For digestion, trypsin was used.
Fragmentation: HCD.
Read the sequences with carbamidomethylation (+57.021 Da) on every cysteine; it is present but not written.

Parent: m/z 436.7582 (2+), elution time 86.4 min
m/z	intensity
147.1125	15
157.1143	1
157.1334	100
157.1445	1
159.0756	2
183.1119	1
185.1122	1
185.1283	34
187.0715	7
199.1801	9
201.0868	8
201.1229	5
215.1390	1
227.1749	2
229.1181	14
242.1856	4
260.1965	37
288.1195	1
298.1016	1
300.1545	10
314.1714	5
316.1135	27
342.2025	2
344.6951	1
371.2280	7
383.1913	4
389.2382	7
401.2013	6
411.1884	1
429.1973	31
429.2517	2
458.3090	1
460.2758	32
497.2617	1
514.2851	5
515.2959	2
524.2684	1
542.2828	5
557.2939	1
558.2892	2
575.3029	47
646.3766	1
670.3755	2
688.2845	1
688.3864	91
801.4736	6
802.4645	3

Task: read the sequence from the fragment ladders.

For precursor m/z 436.7582 and charge 2+: neutral mass 871.502 Da.

The y series goes from the C-terminus, and its starting value is water plus a proton (19.018):
y1 147.1125: +128.0947 = K
y2 260.1965: +113.0840 = L/I
y3 389.2382: +129.0417 = E
y4 460.2758: +71.0376 = A
y5 575.3029: +115.0271 = D
y6 688.3864: +113.0835 = L/I
y7 801.4736: +113.0872 = L/I
Remaining mass between the last y ion and MH+: 71.04 = A

Answer: the peptide is ALLDAELK, with calculated mass 871.501 Da. These steps cannot tell L from I.

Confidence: secure
Fragment ions: {"147.1125": "y1+", "260.1965": "y2+", "389.2382": "y3+", "460.2758": "y4+", "575.3029": "y5+", "688.3864": "y6+", "344.6951": "y6++", "801.4736": "y7+", "185.1283": "b2+", "242.1856": "y2-H2O+", "371.2280": "y3-H2O+", "557.2939": "y5-H2O+", "670.3755": "y6-H2O+", "157.1334": "a2+", "159.0756": "int DA-CO", "187.0715": "int DA", "199.1801": "int LL-CO", "201.0868": "int AE", "201.1229": "int LD-CO", "227.1749": "int LL", "229.1181": "int LD", "298.1016": "int DAE-H2O", "300.1545": "int LDA", "314.1714": "int AEL", "316.1135": "int DAE", "342.2025": "int LLD", "429.1973": "int LDAE"}